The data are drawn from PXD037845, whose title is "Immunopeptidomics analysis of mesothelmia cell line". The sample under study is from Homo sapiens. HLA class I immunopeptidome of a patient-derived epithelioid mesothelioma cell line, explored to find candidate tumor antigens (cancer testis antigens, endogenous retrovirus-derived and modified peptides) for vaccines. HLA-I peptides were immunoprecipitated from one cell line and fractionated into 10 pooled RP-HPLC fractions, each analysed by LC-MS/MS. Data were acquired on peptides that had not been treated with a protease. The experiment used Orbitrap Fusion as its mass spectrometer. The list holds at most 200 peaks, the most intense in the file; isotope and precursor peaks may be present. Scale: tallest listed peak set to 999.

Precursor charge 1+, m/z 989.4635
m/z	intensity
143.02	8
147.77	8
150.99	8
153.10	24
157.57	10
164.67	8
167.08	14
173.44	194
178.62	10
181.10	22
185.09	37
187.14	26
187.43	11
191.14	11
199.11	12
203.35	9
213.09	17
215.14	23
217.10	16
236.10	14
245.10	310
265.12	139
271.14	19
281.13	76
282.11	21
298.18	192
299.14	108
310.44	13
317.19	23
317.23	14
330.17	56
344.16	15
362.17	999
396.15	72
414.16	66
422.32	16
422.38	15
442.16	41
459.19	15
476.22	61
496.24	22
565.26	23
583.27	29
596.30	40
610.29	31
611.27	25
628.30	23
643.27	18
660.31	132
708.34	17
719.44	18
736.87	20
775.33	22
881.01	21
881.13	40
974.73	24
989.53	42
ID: TIDPSNPM(+15.99)V, secure, 99%
Matched intensity: 75%
Backbone bonds with an ion: 5 of 8
Species: Homo sapiens
Order not fixed by the main ion series: T1-I2, P4-S5, M8-V9
Interpreted peaks: 167.08 [internal PS-H2O] | 185.09 [internal PS] | 187.14 [a2] | 213.09 [internal DP] | 215.14 [b2] | 217.10 [internal PM(+15.99)-CO] | 245.10 [internal PM(+15.99)] | 265.12 [y2] | 281.13 [internal PSN-H2O] | 298.18 [y3-CH4SO] | 299.14 [internal PSN] | 330.17 [b3] | 344.16 [y3-H2O] | 362.17 [y3] | 414.16 [internal DPSN] | 459.19 [y4-NH3] | 476.22 [y4] | 496.24 [b5-H2O] | 596.30 [y6-CH4SO] | 610.29 [b6-H2O] | 611.27 [b6-NH3] | 628.30 [b6] | 643.27 [y6-NH3] | 660.31 [y6] | 775.33 [y7]